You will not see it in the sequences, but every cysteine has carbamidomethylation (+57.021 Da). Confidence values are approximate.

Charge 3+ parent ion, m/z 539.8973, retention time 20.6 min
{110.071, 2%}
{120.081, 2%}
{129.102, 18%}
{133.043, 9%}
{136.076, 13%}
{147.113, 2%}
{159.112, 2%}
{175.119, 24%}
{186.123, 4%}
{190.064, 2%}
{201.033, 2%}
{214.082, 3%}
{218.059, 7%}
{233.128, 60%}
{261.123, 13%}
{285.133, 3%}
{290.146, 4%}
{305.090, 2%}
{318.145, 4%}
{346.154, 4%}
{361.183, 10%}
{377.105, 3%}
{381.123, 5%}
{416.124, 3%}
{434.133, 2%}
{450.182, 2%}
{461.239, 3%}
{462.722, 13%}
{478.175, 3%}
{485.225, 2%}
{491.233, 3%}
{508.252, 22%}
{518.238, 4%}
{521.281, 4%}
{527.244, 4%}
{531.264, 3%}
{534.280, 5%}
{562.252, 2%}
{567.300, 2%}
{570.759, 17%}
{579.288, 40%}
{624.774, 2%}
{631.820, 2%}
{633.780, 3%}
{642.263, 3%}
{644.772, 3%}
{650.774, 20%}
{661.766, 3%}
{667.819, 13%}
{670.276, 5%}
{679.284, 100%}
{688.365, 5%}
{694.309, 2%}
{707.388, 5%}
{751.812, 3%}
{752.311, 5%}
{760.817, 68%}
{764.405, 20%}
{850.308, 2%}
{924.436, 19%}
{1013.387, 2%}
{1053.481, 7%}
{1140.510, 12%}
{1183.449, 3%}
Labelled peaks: imm. F = 120.081, imm. C(cam) = 133.043, imm. Y = 136.076, y1 = 175.119, int. GK = 186.123, int. GC-CO = 190.064, int. GC = 218.059, a2 = 233.128, b2 = 261.123, y2 = 290.146, int. GCS = 305.090, b3 = 318.145, int. CGK = 346.154, y3 = 361.183, int. YGC = 381.123, int. GCSE = 434.133, a4 = 450.182, y8(2+) = 462.722, b4 = 478.175, y4 = 508.252, y9-H2O(2+) = 518.238, y9(2+) = 527.244, y10(2+) = 570.759, y5 = 579.288, y11-NH3(2+) = 642.263, y11(2+) = 650.774, y12-H2O(2+) = 670.276, y12(2+) = 679.284, y6 = 707.388, y13-H2O(2+) = 751.812, y13-H2O(2+) iso1 = 752.311, y13(2+) = 760.817, y7 = 764.405, y8 = 924.436, y9 = 1053.481, y10 = 1140.510
Candidate peptides:
1. PYGCSECGKAFADR (firm)
Modifications: only the fixed ones
Theoretical neutral mass: 1616.6712 Da
Precursor error: -0.7 ppm
Bonds covered: 13 of 13
Order not shown by the fragments: none

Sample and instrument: Dissociation method: HCD. Source: synthetic peptides.